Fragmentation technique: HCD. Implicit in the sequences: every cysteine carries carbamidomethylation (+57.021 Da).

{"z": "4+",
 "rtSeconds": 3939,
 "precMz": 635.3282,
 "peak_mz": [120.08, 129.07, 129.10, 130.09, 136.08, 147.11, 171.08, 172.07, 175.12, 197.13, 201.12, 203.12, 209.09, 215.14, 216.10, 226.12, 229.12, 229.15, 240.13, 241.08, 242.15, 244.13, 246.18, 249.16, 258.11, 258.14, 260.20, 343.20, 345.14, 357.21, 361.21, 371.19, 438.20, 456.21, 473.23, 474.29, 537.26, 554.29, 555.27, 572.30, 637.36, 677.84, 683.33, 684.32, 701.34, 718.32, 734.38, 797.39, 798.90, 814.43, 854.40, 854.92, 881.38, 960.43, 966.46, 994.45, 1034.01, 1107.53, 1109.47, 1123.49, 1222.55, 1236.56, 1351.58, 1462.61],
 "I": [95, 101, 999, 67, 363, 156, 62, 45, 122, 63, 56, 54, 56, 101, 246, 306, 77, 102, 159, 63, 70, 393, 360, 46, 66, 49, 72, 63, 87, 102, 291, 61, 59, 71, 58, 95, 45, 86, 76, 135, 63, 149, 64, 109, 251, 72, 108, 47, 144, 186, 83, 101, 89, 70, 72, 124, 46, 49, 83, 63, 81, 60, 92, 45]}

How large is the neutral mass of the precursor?
2537.284 Da, found by subtracting 1.00728 from the m/z and multiplying the difference by 4.

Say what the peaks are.
y2 +KV 246.18
y3 +D 361.21
y4 +I 474.29
y5 +Y 637.36
y11^2+ 677.84
y12^2+ +L 734.38
y13^2+ +E 798.90
b2 +TN 216.10
b3 +E 345.14
b4 +K 473.23
b5 +V 572.30
b6 +E 701.34
b7 +L 814.43
y2-17 229.15
y3-18 343.20
b4-17 456.21
b5-18 554.29
b5-17 555.27
b6-18 683.33
b6-17 684.32
internal VE-28 201.12
internal VE 229.12
internal EK-18 240.13
internal LQ 242.15
internal DK 244.13
internal QE 258.11
internal EK 258.14
internal EKV 357.21
internal ELQ 371.19
immonium F 120.08
immonium Y 136.08

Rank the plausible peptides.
{"TNEKVELQELNDRFANYIDKV": "confident, 99%"}